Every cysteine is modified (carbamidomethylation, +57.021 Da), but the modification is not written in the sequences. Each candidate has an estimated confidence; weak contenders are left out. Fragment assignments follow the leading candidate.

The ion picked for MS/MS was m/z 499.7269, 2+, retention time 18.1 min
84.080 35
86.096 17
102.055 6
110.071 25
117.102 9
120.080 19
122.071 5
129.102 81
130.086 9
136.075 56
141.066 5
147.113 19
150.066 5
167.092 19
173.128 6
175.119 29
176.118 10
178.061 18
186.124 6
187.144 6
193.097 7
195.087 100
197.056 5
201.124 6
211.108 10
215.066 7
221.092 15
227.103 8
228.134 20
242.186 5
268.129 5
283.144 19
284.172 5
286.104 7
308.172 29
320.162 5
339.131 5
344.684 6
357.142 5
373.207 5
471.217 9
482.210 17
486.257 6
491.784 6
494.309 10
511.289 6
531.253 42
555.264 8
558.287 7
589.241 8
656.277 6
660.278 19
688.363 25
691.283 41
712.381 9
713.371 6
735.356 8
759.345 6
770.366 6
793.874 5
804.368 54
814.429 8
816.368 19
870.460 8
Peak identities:
175.119  y1
531.253  y5
691.283  y6
804.368  y7
471.217  y8 2+
195.087  b2
308.172  b3
167.092  a2
357.142  internal PSGD
86.096  Imm-L/I
110.071  Imm-H
Assignment: GHLCPSGDR
Probability: 99%
Mods: only the fixed ones | Chemical formula: C39H63N15O14S | Monoisotopic mass: 997.4400 Da | Matched intensity: 37% | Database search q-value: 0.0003 | Stretches of unproven order: P5-D8

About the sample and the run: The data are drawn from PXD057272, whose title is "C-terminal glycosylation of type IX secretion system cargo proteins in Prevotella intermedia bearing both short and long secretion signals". Sample organism: Prevotella intermedia ATCC 25611 = DSM 20706. Sample details: strain: ATCC 25611; medium: brain-heart infusion and tryptic soy broth with hemin, vitamin K and cysteine; time: 24 h growth. The enzyme used for digestion was trypsin. The mass spectrometer was Orbitrap Fusion Lumos.